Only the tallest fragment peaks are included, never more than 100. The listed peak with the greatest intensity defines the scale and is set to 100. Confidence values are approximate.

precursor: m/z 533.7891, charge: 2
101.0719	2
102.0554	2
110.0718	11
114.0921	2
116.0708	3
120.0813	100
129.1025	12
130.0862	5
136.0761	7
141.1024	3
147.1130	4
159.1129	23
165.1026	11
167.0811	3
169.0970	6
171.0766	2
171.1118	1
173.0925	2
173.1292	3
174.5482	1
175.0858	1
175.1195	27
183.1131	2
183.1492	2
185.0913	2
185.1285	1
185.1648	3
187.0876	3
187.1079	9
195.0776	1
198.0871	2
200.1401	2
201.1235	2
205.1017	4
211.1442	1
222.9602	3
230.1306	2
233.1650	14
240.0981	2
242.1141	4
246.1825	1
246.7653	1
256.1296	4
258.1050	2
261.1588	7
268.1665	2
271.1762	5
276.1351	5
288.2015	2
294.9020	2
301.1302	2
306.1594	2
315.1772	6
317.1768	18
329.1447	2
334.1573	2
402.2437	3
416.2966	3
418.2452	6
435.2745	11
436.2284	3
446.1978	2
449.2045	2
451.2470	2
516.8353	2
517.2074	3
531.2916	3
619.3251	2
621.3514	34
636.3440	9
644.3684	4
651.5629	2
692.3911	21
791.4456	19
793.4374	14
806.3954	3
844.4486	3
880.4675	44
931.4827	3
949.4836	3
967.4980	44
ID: VSSTAWFLR 99%
PTMs: none; Formula: C50H75N13O13; Calculated mass: 1065.5607 Da; Precursor error: +2.7 ppm; Intensity explained: 64%; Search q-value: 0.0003; Source protein: RNA methyltransferase (TPE_0423, S6A7Z0); Location: 160-168; Neutral mass: 1065.564 Da; Residues the ladder does not order: none
Peak identities: 175.12 y1 +R; 288.20 y2 +L; 435.27 y3 +F; 621.35 y4 +W; 692.39 y5 +A; 793.44 y6 +T; 880.47 y7 +S; 967.50 y8 +S; 187.11 b2 +VS; 271.18 y2-NH3; 418.25 y3-NH3; 949.48 y8-H2O; 169.10 b2-H2O; 256.13 b3-H2O; 159.11 a2; 173.09 internal TA; 233.17 internal FL-CO; 261.16 internal FL; 306.16 internal WF-CO; 334.16 internal WF; 120.08 Imm-F

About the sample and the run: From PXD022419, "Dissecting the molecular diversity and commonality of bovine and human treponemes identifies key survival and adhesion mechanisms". Recorded for this sample: organism: Treponema pedis; material: cell pellet. The protease here was trypsin. Spectrometer: Q Exactive.